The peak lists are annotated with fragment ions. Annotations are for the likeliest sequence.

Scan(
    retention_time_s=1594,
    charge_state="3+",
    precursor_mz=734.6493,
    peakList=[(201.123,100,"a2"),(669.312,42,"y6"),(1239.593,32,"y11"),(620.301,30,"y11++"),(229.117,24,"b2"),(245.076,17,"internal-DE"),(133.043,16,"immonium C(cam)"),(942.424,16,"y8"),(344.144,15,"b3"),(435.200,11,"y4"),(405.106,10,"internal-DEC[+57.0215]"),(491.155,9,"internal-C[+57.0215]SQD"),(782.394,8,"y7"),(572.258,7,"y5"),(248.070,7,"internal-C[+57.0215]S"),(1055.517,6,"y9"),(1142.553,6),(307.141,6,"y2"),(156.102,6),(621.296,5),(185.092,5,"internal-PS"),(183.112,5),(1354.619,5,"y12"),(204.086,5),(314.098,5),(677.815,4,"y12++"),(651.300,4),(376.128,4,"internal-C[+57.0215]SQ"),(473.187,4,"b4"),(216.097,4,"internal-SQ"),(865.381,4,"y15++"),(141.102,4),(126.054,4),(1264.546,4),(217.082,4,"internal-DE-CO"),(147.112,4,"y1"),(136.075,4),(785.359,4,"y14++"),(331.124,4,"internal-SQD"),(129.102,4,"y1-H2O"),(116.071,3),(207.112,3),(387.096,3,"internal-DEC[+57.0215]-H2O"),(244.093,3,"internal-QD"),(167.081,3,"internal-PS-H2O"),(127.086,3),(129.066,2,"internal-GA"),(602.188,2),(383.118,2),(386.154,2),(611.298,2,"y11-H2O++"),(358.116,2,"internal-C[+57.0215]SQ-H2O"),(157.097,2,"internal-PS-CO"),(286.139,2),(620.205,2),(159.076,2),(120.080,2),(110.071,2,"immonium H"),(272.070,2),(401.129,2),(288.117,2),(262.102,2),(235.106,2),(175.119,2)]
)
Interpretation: DIDEC[+57.0215]SQDPSLC[+57.0215]LPHGAC[+57.0215]K (confidence 99%)
Calculated monoisotopic mass: 2200.9187 Da | Observed mass: 2200.926 Da | Residues the ladder does not order: D1-I2, S6-Q7, P9-S10, G16-A17

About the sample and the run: The sample was obtained from Homo sapiens. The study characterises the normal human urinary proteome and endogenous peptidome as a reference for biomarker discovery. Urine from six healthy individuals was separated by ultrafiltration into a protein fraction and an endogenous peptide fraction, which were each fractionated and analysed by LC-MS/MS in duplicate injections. Recorded for this sample: material: urine; clinical group: healthy; extract: protein fraction (ultrafiltration retentate, digested); fraction: fraction 3-5; method: LC-MS/MS, Q Exactive. Which fragmentation method? HCD.